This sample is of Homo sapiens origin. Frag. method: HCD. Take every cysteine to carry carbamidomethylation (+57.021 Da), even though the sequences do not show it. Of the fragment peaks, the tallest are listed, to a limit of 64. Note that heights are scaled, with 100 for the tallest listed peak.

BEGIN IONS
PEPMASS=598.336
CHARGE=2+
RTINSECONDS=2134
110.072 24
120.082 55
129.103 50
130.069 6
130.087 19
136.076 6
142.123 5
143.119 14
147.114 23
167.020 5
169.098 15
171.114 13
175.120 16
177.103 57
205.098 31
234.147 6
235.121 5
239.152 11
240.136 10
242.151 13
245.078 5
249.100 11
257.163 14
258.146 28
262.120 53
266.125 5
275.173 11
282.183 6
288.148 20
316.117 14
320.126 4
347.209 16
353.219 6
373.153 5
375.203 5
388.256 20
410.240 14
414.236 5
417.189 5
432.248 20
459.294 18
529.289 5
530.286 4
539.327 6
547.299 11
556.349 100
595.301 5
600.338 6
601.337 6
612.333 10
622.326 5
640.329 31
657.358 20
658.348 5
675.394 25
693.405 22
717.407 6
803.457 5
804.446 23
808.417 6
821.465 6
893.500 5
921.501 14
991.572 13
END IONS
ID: GFGLQHPALQK
Confidence: 99%
Explained intensity: 73%; Cleavages seen: 9 of 10; Protein: Zinc finger and BTB domain-containing protein 39 (ZBTB39, O15060); Location: 571-581; Taxon: Homo sapiens; Residues the ladder does not order: G1-F2
What each peak is: y1 147.114 | y2 275.173 | y3 388.256 | y4 459.294 | y5 556.349 | y6 693.405 | y6^2 347.209 | y7 821.465 | y9 991.572 | b2 205.098 | b3 262.120 | b4 375.203 | b6 640.329 | b8 808.417 | b9 921.501 | y1-H2O 129.103 | y1-NH3 130.087 | y2-H2O 257.163 | y2-NH3 258.146 | y5-NH3 539.327 | y7-NH3 804.446 | a2 177.103 | a9 893.500 | int(GL-CO) 143.119 | int(PA) 169.098 | int(GL) 171.114 | int(HP) 235.121 | int(LQ) 242.151 | int(QH) 266.125 | int(PAL) 282.183 | int(PALQ) 410.240 | imm. H 110.072 | imm. F 120.082